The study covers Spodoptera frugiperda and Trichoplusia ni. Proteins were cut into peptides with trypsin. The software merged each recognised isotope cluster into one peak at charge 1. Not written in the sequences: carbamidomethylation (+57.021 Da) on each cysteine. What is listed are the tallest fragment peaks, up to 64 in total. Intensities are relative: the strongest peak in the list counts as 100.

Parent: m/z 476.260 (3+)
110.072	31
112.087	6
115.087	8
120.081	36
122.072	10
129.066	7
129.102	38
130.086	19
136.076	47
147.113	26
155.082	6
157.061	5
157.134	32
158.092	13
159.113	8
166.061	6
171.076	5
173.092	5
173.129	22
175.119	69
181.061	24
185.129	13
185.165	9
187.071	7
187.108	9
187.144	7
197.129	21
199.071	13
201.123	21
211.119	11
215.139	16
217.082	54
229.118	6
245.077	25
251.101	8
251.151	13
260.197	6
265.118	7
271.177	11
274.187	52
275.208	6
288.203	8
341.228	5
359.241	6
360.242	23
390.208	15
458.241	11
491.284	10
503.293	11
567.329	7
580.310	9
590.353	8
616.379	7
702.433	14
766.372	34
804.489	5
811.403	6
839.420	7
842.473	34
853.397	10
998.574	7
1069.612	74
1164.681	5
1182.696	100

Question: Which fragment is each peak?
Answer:
175.119 y1 +R
390.208 y3 +SQ
503.293 y4 +L
616.379 y5 +I
842.473 y7 +PE
998.574 y8 +R
1069.612 y9 +A
1182.696 y10 +I
245.077 b2 +DE
158.092 y1-NH3
1164.681 y10-H2O
217.082 a2
341.228 internal IAR
112.087 imm(R-NH3)

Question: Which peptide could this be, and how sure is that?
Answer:
1. DEIARPEILSQR (99%)

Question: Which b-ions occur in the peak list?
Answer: b2.